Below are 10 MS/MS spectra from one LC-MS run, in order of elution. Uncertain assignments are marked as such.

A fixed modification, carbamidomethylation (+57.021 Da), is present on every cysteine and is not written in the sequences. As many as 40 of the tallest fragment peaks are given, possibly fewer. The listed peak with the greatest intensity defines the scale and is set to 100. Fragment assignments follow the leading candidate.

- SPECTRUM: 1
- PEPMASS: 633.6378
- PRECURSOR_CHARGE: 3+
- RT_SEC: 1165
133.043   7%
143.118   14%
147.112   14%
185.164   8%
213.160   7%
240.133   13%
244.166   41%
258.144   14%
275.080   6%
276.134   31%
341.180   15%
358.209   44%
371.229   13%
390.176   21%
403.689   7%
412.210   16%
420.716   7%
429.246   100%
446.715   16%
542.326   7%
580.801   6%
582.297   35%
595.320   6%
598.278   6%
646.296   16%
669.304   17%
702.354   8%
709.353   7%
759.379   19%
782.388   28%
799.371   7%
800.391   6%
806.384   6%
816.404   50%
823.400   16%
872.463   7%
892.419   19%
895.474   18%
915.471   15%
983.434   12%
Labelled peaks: 147.112 y1 +K, 429.246 y4 +PGQ, 542.326 y5 +L, 702.354 y6 +C, 816.404 y7 +N, 915.471 y8 +V, 258.144 b3 +AVS, 595.320 b6 +HSL, 709.353 b7 +N, 823.400 b8 +N, 412.210 b8^2+, 983.434 b9 +C, 799.371 y7-NH3, 240.133 b3-H2O, 806.384 b8-NH3, 403.689 b8-NH3^2+, 143.118 a2, 275.080 internal NC, 133.043 C(cam) immonium
Top hit: AVSHSLNNCVNCLPGQK picked at isotope +1 (0.90)
Residues whose order the peaks leave open: A1-S3, H4-L6, P14-Q16

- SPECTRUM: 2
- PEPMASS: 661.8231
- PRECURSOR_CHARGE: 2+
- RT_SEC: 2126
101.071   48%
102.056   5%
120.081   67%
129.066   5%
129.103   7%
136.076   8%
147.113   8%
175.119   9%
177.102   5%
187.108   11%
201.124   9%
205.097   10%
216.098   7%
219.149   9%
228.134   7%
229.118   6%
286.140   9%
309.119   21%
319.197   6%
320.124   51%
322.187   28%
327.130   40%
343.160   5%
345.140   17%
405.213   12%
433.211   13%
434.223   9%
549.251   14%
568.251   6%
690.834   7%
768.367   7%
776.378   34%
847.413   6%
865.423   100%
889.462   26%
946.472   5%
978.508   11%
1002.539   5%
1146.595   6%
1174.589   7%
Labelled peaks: 147.113 y1 +K, 319.197 y3 +TA, 434.223 y4 +D, 549.251 y5 +D, 776.378 y7 +NI, 889.462 y8 +L, 1002.539 y9 +L, 1174.589 y11 +GD, 205.097 b2 +FG, 320.124 b3 +D, 433.211 b4 +L, 129.103 y1-H2O, 201.124 y2-NH3, 177.102 a2, 405.213 a4, 286.140 internal GDL, 343.160 internal NID, 120.081 F immonium
Top hit: FGDLLNIDDTAK picked at isotope +1 (0.90)
Residues whose order the peaks leave open: N6-I7, T10-A11
Further peaks fit a co-eluting peptide: ESQLPTVMDFR, 2+, precursor 661.82. Ions: 175.119 y1, 322.187 y2, 345.140 b3, 568.251 y4, 768.367 y6, 865.423 y7, 978.508 y8

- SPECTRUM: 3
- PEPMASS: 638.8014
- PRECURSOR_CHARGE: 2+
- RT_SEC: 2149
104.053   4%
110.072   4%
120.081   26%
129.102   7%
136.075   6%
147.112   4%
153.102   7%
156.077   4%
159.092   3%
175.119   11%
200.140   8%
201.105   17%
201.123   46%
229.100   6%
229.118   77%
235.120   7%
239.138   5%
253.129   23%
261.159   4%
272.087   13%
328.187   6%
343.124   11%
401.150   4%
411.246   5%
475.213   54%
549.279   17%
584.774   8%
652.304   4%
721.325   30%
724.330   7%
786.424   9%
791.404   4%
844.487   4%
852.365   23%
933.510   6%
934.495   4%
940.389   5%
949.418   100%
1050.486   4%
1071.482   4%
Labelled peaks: 175.119 y1 +R, 549.279 y4 +WTS, 721.325 y6 +GD, 852.365 y7 +M, 949.418 y8 +P, 475.213 y8^2+, 229.118 b2 +DL, 328.187 b3 +V, 201.123 a2, 201.105 internal PM-CO, 229.100 internal PM, 401.150 internal PMGD, 104.053 M immonium, 159.092 W immonium
Top hit: DLVPMGDWTSR (0.99)
Residues whose order the peaks leave open: D1-L2, G6-D7, W8-S10

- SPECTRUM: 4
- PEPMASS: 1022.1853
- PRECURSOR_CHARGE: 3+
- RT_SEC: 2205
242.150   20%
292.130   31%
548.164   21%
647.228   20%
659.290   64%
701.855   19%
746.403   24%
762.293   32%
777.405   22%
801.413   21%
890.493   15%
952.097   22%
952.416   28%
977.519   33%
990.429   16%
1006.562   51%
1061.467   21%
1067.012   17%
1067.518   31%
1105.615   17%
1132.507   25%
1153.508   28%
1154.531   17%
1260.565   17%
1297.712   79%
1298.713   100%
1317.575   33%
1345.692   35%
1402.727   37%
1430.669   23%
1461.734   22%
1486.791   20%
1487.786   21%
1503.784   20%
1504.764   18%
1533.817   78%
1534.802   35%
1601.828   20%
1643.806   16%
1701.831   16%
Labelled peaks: 777.405 y7, 890.493 y8 +L, 977.519 y9 +S, 1345.692 y13, 1402.727 y14 +G, 701.855 y14^2+, 1503.784 y15 +T, 990.429 b8-NH3, 1061.467 b9-NH3, 1132.507 b10-NH3, 1260.565 b11-NH3, 1317.575 b12-NH3, 659.290 b12-NH3^2+, 1430.669 b13-NH3, 1643.806 b15-H2O, 1701.831 b16-NH3
Top hit: QQHEQLNEAAQGILTGPGDVSLSTSQVQK picked at isotope +1 (0.60)

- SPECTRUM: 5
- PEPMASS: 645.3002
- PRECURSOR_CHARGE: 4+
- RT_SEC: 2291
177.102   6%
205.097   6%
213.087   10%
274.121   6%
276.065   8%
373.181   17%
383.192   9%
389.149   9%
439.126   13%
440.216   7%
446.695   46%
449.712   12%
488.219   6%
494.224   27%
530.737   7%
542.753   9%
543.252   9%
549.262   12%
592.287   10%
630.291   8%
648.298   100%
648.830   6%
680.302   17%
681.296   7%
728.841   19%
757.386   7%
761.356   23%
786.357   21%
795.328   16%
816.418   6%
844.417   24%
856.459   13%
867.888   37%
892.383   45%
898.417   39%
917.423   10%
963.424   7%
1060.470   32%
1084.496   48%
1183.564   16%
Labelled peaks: 761.356 y6, 898.417 y7 +H, 449.712 y7^2+, 1084.496 y8 +W, 542.753 y8^2+, 1183.564 y9 +V, 592.287 y9^2+, 648.830 y10^2+ +L, 728.841 y11^2+ +C, 786.357 y12^2+ +D, 867.888 y13^2+ +Y, 917.423 y14^2+ +V, 494.224 b4, 648.298 b6 +PG, 373.181 b7^2+ +P, 844.417 b8 +V, 630.291 b6-H2O, 213.087 internal DP, 274.121 internal CL, 276.065 internal DC, 389.149 internal DCL, 439.126 internal YDC, 488.219 internal DCLV, 543.252 y8^2+ isotope
Top hit: KYSDPGPVYDCLVWHDGEVWR (0.99)
Residues whose order the peaks leave open: K1-D4, P5-G6, D16-R21

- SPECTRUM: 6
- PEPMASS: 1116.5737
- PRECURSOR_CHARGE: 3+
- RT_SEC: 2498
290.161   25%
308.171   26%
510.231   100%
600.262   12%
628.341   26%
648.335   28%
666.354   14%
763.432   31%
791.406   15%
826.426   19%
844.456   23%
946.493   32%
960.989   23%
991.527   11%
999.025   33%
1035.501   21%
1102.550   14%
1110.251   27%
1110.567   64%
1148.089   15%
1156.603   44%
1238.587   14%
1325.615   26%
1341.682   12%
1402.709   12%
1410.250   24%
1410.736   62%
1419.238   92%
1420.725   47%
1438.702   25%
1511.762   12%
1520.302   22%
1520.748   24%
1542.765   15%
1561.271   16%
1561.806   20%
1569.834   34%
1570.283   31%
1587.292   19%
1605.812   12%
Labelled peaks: 763.432 y12^2+, 999.025 y16^2+, 1156.603 y19^2+ +SLD, 1419.238 y24^2+, 308.171 b3 +HAV, 510.231 b5 +SD, 1035.501 b10, 1148.089 y19-NH3^2+, 1410.250 y24-H2O^2+, 1410.736 y24-NH3^2+, 1511.762 y26-NH3^2+, 290.161 b3-H2O, 1110.567 prec-NH3^3+
Top hit: HAVSDPSILDSLDLNEDEREVLINNINRR picked at isotope +1 (0.60)

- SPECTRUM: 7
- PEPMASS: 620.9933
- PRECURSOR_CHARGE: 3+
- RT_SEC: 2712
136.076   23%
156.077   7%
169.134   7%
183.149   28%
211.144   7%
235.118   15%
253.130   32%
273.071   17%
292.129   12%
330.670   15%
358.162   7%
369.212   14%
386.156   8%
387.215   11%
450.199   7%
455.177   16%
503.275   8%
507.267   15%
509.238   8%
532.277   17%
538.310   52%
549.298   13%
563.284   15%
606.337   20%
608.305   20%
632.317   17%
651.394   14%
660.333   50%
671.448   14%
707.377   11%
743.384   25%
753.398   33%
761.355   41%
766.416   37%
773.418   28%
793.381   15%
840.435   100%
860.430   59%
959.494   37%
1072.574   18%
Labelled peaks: 156.077 y1 +H, 253.130 y2 +P, 503.275 y4 +LH, 632.317 y5 +E, 761.355 y6 +E, 860.430 y7 +V, 959.494 y8 +V, 1072.574 y9 +I, 660.333 b7, 235.118 y2-H2O, 358.162 internal VEE, 369.212 internal APIS, 450.199 internal SAYQ, 509.238 internal EELH, 532.277 internal PISAY, 136.076 Y immonium
Top hit: GAPISAYQIVVEELHPH picked at isotope +1 (0.90)
Residues whose order the peaks leave open: G1-Y7, L14-H15

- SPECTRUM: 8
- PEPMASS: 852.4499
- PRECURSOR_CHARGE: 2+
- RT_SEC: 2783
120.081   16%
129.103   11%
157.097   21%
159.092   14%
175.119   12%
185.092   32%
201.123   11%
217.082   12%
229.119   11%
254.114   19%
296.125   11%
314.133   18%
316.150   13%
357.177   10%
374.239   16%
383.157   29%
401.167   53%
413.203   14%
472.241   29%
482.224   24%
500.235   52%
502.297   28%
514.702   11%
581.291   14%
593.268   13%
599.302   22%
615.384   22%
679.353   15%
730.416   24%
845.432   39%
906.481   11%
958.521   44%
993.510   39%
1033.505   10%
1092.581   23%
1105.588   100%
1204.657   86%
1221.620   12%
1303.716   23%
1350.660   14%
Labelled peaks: 374.239 y3 +NLK, 502.297 y5 +GA, 615.384 y6 +I, 845.432 y8 +DD, 958.521 y9 +L, 1105.588 y10 +F, 1204.657 y11 +V, 1303.716 y12 +V, 185.092 b2 +SP, 401.167 b4 +SE, 500.235 b5 +V, 599.302 b6 +V, 129.103 y1-H2O, 254.114 b3-H2O, 383.157 b4-H2O, 482.224 b5-H2O, 581.291 b6-H2O, 157.097 a2, 472.241 a5, 201.123 internal EV-CO, 217.082 internal SE, 229.119 internal EV, 296.125 internal PSE-H2O, 314.133 internal PSE, 316.150 internal SEV, 357.177 internal DIGA, 413.203 internal PSEV, 120.081 F immonium
Top hit: SPSEVVFLDDIGANLK (0.99)
Residues whose order the peaks leave open: S1-P2, S3-E4, G12-A13, N14-K16

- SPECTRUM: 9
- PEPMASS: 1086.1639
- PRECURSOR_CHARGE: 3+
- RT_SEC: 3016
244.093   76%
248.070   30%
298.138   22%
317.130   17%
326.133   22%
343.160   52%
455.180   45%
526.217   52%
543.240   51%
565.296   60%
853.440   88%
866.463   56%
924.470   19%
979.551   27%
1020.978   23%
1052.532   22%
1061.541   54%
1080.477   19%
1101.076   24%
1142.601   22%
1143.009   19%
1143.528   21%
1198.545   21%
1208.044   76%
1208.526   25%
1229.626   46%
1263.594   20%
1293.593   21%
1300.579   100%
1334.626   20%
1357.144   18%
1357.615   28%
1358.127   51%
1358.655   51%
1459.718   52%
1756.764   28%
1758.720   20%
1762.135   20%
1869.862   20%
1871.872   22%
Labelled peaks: 853.440 y7, 924.470 y8 +A, 1061.541 y9 +H, 1263.594 y11 +SD, 1334.626 y12 +A, 1756.764 y15 +DCF, 1869.862 y16 +I, 1143.009 y20^2+, 1300.579 y22^2+ +WE, 1357.144 y23^2+ +L, 244.093 b2 +QD, 343.160 b3 +V, 543.240 b5 +EA, 1198.545 y21-H2O^2+, 326.133 b3-NH3, 455.180 b4-NH3, 526.217 b5-NH3, 317.130 internal NMA
Top hit: QDVEALWENMAVIDCFASDHAPHTLEEK picked at isotope +1 (0.90)
Residues whose order the peaks leave open: Q1-D2, E4-A5, W7-E8, N9-V12, D14-F16, S18-D19, P22-K28

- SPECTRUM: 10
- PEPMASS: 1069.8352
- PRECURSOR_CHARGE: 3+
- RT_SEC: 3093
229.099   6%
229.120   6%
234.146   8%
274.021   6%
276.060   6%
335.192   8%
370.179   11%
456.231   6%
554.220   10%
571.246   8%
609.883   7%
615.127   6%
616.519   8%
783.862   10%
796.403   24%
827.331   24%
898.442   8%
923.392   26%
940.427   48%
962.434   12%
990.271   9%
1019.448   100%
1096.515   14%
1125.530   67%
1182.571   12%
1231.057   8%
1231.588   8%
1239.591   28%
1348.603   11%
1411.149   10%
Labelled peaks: 234.146 y2 +SK, 335.192 y3 +T, 796.403 y8, 1096.515 y11 +GQD, 1348.603 y13 +DH, 783.862 y15^2+ +FA, 962.434 y18^2+ +ELD, 1019.448 y19^2+ +N, 1125.530 y21^2+ +LV, 827.331 b7-NH3, 940.427 b8-NH3, 229.120 internal ID
Top hit: CIIDNNNLLVNELDFADHGQDSSSLSTSK picked at isotope +1 (0.80)

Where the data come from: The sample under study is from Homo sapiens. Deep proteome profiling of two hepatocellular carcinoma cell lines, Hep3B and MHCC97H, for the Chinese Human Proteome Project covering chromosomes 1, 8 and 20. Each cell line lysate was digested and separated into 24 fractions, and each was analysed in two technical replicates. Fragmentation type: HCD.